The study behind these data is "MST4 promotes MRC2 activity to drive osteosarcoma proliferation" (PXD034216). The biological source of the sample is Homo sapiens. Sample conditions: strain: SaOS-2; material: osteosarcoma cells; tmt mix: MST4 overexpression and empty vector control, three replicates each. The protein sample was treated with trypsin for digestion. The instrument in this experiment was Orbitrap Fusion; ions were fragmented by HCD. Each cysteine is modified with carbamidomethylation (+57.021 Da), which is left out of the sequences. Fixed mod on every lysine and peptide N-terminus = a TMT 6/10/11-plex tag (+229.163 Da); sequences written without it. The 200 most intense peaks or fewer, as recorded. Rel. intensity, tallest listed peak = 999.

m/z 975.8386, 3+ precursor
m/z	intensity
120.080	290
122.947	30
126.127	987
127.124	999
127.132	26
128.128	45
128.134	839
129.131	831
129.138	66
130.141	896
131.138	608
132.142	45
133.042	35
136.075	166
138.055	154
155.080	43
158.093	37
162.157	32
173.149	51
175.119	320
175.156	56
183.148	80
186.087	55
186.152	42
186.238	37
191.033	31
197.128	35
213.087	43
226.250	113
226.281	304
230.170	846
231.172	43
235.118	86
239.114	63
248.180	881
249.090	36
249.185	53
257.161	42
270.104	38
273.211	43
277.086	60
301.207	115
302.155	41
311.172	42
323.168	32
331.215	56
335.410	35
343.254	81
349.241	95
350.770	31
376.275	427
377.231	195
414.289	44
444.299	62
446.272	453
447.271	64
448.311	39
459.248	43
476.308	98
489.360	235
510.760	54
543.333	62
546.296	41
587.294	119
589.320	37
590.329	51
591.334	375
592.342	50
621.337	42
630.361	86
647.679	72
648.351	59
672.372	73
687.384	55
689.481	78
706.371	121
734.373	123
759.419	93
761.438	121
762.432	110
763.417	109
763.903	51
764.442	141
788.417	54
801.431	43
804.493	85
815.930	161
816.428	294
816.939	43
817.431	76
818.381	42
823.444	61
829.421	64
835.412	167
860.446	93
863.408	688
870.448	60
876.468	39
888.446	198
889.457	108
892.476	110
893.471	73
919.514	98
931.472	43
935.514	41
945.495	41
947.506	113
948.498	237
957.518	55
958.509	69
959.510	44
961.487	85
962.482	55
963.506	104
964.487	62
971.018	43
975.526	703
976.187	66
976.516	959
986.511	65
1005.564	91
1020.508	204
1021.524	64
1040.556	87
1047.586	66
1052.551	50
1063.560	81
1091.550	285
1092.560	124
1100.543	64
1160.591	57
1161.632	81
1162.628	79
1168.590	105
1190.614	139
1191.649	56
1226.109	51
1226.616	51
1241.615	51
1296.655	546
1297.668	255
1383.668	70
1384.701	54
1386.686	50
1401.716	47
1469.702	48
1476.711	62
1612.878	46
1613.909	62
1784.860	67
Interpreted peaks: y1+ 376.28, y2+ 489.36, y4+ 689.48, y5+ 804.49, y6+ 919.51, y7+ 1047.59, y8+ 1161.63, y21++ 1241.62, b1+ 331.22, b2+ 444.30, b4+ 630.36, b5+ 687.38, b6+ 816.43, b7+ 963.51, b8+ 1020.51, b9+ 1091.55, b10+ 1190.61, b7-H2O+ 945.50, a9+ 1063.56, a10+ 1162.63, immonium F 120.08, tag ion 230.17, reporter ion 126.13, reporter ion 127.12, reporter ion 127.13, reporter ion 128.13, reporter ion 128.13, reporter ion 129.13, reporter ion 129.14, reporter ion 130.14, reporter ion 131.14, reporter ion iso1 132.14, tag ion iso1 231.17, b6+ iso1 817.43, b9+ iso1 1092.56
Proposed sequence: TLGEGEFGAVM(ox)EGQLNQDDSILK, very strong, 99%
Modifications: oxidation on M11; Elemental formula: C120[13C]8H207N29[15N]2O44S; Calculated mass: 2924.4843 Da; Precursor mass error: +3.3 ppm; Protein: Tyrosine-protein kinase receptor UFO (AXL, P30530); Organism: Homo sapiens; Measured neutral mass: 2924.494 Da; Order taken from the database: G3-E4, M11-L15, S20-I21